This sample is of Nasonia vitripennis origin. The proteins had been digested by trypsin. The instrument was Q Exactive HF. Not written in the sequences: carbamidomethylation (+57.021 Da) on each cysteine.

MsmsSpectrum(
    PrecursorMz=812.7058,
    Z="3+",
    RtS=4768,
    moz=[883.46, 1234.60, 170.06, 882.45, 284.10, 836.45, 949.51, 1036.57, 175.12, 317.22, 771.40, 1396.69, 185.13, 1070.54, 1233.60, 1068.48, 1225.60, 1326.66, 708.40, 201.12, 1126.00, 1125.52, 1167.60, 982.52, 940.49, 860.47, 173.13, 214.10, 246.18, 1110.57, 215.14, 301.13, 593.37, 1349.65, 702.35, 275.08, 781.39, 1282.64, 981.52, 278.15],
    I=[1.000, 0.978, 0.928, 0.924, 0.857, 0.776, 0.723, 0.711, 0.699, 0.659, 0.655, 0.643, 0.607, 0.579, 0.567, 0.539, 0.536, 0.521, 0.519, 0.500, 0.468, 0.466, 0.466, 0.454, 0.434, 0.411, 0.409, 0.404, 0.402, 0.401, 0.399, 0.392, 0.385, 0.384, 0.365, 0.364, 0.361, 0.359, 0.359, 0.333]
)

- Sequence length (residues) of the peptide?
  The peptide has 20 residues.

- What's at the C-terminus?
  The residue is lysine (K).

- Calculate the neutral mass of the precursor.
  2435.096 Da, obtained as 3 × (m/z − 1.00728).

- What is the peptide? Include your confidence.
  WNCDDVHINDMSLQDYIAVK
Estimated confidence: almost certain, 99%

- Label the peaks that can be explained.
  284.10 [b2-NH3] | 836.45 [y7] | 1036.57 [y9] | 317.22 [y3] | 1396.69 [y12] | 1068.48 [y18²⁺] | 708.40 [y6] | 1125.52 [y19²⁺] | 1167.60 [y10] | 246.18 [y2] | 301.13 [b2] | 593.37 [y5] | 1282.64 [y11]